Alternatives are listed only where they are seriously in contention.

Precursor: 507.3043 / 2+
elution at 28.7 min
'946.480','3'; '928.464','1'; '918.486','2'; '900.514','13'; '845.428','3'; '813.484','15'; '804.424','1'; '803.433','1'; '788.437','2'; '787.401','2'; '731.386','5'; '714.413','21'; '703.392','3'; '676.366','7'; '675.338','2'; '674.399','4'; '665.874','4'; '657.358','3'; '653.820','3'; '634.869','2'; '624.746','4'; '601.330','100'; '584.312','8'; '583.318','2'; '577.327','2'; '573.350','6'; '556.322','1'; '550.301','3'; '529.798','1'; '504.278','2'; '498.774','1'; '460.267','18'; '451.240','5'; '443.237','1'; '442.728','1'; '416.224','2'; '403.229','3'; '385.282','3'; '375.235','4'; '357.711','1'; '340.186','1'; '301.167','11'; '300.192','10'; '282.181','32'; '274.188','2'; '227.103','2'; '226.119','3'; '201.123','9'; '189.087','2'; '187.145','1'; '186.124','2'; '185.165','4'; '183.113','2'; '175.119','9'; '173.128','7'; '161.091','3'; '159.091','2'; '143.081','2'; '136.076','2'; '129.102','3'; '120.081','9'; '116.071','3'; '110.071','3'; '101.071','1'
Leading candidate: LSVIPEISR [confident]
Mods: none
Molecular formula: C45H80N12O14
Error: +2.3 ppm
Share of listed intensity explained: 61%
Protein match: indole-3-glycerol-phosphate synthase (Amuc_0552, B2UP20)
Location: 49-57
Organism: Akkermansia muciniphila
Measured neutral mass: 1012.594 Da
Annotation: 173.128 [a2], 175.119 [y1], 183.113 [b2-H2O], 201.123 [b2], 227.103 [int PE], 282.181 [b3-H2O], 300.192 [b3], 301.167 [y5++], 340.186 [int IPE], 357.711 [y6++], 375.235 [y3], 504.278 [y4], 583.318 [y5-H2O], 601.330 [y5], 714.413 [y6], 813.484 [y7], 900.514 [y8]
Probable second peptide in the scan: STARPAFNTIWVR, 3+, precursor 506.95. Ions: 189.087 [b2], 274.188 [y2], 416.224 [b4], 460.267 [y3], 573.350 [y4], 584.312 [b6], 674.399 [y5], 731.386 [b7], 788.437 [y6], 845.428 [b8], 946.480 [b9]

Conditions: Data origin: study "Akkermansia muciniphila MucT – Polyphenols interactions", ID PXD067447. The sample was sourced from Akkermansia muciniphila ATCC BAA-835. Experimental condition: strain: MucT (ATCC BAA-835); material: cells; medium: basal medium; treatment: vehicle control; time: 12 h. The proteins had been digested by trypsin. Instrument used: Orbitrap Exploris 480. Fragmentation used: HCD.